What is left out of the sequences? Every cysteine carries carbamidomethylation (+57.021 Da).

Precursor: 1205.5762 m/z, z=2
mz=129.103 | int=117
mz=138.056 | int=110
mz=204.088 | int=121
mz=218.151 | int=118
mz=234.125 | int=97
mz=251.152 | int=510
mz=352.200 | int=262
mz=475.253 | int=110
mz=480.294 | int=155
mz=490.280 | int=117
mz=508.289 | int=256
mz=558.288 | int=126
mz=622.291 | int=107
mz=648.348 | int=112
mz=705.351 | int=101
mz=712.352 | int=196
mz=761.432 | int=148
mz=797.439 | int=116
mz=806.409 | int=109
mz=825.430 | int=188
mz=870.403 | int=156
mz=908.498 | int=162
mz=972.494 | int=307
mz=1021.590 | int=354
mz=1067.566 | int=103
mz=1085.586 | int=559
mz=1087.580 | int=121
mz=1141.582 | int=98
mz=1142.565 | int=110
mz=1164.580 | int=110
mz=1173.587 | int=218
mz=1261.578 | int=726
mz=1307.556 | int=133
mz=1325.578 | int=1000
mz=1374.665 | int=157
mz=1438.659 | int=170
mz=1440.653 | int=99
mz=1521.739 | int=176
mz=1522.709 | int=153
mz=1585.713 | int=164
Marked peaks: 129.103 is y1-H2O, 218.151 is y2, 251.152 is b2, 352.200 is b3, 475.253 is y4, 480.294 is a5, 490.280 is b5-H2O, 508.289 is b5, 558.288 is y5-CH4SO, 622.291 is y5, 648.348 is b7-CH4SO, 712.352 is b7, 761.432 is b8-CH4SO, 797.439 is a8, 806.409 is y7-CH4SO, 825.430 is b8, 870.403 is y7, 908.498 is b9-CH4SO, 972.494 is b9, 1021.590 is b10-CH4SO, 1067.566 is b10-H2O, 1085.586 is b10, 1173.587 is precursor-CH4SO²⁺, 1261.578 is y11-CH4SO, 1307.556 is y11-H2O, 1325.578 is y11, 1374.665 is y12-CH4SO, 1438.659 is y12, 1521.739 is y13-CH4SO, 1585.713 is y13
Possible sequences:
1. LHTGVGM(+15.99)IFLPQDDTFM(+15.99)QEAK [99%]
Chemical formula: C106H164N26O34S2 | Precursor mass error: +1.4 ppm | Explained intensity: 86% | Bond coverage: 11 of 20 | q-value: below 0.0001 | Measured neutral mass: 2409.138 Da | Order not shown by the fragments: L1-H2, G4-V5, G6-M7, P11-D14, T15-F16, Q18-E19, A20-K21

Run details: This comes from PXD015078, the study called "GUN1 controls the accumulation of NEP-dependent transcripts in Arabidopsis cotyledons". The sample is from Arabidopsis thaliana. Soluble proteins from ground 6 DAS seedlings in HEPES buffer, short SDS-PAGE, in-gel trypsin digestion; nanoLC on a 40 cm C18 column, 60 min gradient, Q Exactive HF DDA (top 30). Experimental condition: strain: Col-0; genotype: wild type; material: seedlings (cotyledons); treatment: none (no lincomycin); time: 6 days after sowing; extract: soluble protein fraction. Proteins were cut into peptides with trypsin.